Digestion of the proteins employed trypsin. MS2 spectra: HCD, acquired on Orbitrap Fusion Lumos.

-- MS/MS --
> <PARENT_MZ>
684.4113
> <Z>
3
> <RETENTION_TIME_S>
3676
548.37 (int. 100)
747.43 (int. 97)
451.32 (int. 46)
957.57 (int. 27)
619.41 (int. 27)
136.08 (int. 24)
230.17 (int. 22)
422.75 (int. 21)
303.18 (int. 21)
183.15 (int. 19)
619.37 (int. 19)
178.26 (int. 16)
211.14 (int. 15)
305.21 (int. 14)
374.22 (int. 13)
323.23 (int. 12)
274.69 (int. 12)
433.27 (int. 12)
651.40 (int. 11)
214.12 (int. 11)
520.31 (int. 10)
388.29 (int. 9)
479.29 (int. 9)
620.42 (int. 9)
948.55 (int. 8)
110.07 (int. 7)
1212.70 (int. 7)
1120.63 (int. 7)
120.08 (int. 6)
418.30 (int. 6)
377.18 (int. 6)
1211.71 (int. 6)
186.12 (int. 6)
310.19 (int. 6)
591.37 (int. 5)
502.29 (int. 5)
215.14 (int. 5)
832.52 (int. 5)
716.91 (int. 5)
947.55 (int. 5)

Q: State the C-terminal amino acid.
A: K = lysine.

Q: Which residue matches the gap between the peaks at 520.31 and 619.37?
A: It works out to 99.06, which fits valine (V) (residue mass 99.07).

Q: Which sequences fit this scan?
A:
1) (+304.21)-QSVQPLYVNVAPK(+304.21) (99%)

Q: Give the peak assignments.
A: 451.32 = y1; 548.37 = y2; 274.69 = y2^2; 619.41 = y3; 832.52 = y5; 433.27 = b1; 520.31 = b2; 619.37 = b3; 747.43 = b4; 957.57 = b6; 1120.63 = b7; 502.29 = b2-H2O; 183.15 = internal PL-CO; 186.12 = internal VN-CO; 211.14 = internal PL; 214.12 = internal VN; 377.18 = internal YVN; 136.08 = imm Y; 305.21 = cleaved tag

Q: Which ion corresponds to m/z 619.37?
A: Peak m/z 619.37 -> b3: the first 3 residues (QSV), charge 1+.

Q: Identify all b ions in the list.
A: b1, b2, b3, b4, b6 and b7.

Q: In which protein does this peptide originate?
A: Vascular cell adhesion protein 1 (Vcam1, P29533), residues 500 to 512.

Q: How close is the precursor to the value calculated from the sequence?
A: The calculated value is m/z 684.4097, and the resulting error is +2.4 ppm.